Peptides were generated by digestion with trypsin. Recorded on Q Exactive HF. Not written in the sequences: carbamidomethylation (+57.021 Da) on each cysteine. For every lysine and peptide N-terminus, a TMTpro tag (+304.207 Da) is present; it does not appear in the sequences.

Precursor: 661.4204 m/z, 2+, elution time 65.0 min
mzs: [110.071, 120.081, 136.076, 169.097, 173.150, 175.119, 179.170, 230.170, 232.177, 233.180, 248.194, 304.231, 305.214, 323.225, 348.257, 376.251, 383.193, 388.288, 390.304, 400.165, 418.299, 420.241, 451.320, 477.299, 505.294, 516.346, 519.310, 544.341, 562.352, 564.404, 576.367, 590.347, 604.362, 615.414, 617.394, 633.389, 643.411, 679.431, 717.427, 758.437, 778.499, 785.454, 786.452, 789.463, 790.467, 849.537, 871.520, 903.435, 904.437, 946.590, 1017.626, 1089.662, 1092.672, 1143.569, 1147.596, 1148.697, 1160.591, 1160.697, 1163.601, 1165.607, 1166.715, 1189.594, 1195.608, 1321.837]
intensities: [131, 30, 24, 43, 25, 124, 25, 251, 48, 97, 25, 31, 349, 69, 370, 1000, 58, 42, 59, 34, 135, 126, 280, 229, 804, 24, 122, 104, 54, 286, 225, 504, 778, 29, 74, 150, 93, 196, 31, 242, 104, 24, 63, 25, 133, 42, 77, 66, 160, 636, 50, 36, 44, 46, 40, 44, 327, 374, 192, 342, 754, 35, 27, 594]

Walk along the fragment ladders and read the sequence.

The precursor appears at m/z 661.4204 with charge 2+; its neutral mass is 1320.826 Da.

y ladder, read from the C-terminal end, beginning with water plus a proton (19.018):
y1 451.320: +432.302 = K(+304.21)
y2 564.404: +113.084 = L/I
y3 679.431: +115.027 = D
y4 778.499: +99.068 = V
y5 849.537: +71.038 = A
y6 946.590: +97.053 = P
Subtract the last y ion from the whole peptide (MH+): 375.24 = A with the terminal +304.21

b ions read from the N-terminal end; the starting point is a proton (1.007):
b1 376.251: +375.244 = A with the terminal +304.21
b3 544.341: +168.090 = a gap (could be A + P, in either order)
b4 643.411: +99.070 = V
b5 758.437: +115.026 = D
b6 871.520: +113.083 = L/I
Interval from the last b ion to the full peptide (MH+ less H2O): 432.30 = K(+304.21)

Assigned peptide APAVDLK, theoretical mass 1320.826 Da. The masses do not tell L from I, so that choice is not read from the ladders.

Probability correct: 0.99
Peak annotations: 376.25 -> b(1) | 946.59 -> y(6) | 1321.84 -> p | 348.26 -> a(1) | 305.21 -> cleaved tag | 564.40 -> y(2) | 451.32 -> y(1) | 758.44 -> b(5) | 679.43 -> y(3) | 544.34 -> b(3) | 778.50 -> y(4) | 643.41 -> b(4) | 871.52 -> b(6) | 383.19 -> int(PAVD) | 849.54 -> y(5) | 615.41 -> a(4) | 516.35 -> a(3)